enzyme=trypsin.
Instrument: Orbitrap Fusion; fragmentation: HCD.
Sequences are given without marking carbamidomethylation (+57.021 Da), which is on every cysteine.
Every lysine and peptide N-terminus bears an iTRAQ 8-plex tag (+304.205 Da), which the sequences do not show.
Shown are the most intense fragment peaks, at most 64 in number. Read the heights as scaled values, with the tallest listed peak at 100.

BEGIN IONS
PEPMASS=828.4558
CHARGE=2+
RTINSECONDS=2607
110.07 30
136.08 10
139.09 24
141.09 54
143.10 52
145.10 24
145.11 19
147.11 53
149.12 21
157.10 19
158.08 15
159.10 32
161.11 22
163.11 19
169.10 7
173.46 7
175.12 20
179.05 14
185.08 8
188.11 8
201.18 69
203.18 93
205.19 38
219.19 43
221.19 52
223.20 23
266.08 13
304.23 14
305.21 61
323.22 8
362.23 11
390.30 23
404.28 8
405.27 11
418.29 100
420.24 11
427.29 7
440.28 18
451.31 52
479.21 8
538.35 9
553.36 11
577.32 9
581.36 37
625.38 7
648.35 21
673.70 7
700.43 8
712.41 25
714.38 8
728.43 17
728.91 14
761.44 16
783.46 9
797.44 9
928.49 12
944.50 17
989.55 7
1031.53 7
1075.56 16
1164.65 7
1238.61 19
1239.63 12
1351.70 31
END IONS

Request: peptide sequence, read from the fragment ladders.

Precursor at m/z 828.4558 and 2+, hence neutral mass 1654.897 Da.

y ladder as read from the C-terminus, with water plus a proton (19.018) as the base:
y1 451.31: +432.29 = K(+304.21)
y2 538.35: +87.04 = S
y3 625.38: +87.03 = S
y4 712.41: +87.03 = S
y6 928.49: +216.08 = perhaps D + T, or E + S (order unknown)
y7 1075.56: +147.07 = F
y8 1238.61: +163.05 = Y
What is left from the last y ion to MH+: 417.29 = L/I with the terminal +304.21

b ladder as read from the N-terminus, with a proton (1.007) as the base:
b1 418.29: +417.28 = L/I with the terminal +304.21
b2 581.36: +163.07 = Y
b3 728.43: +147.07 = F
b5 944.50: +216.07 = perhaps D + T, or E + S (order unknown)
b6 1031.53: +87.03 = S
Beyond the last b ion, up to the whole peptide (MH+, less water): 606.36 = an unread stretch

Putting the steps together: LYF<216.07>SSSK. This is not a full sequence. L = Leu or Ile.

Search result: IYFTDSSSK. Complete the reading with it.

TD accounts for the 216.07 gap (calc. 216.075).
Its calculated mass is 1654.903 Da, and the precursor gives 1654.897.

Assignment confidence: confident
Annotation:
- y1, 451.31
- y2, 538.35
- y3, 625.38
- y4, 712.41
- y6, 928.49
- y7, 1075.56
- y8, 1238.61
- b1, 418.29
- b2, 581.36
- b3, 728.43
- b5, 944.50
- b6, 1031.53
- a1, 390.30
- a2, 553.36
- a3, 700.43
- Y immonium, 136.08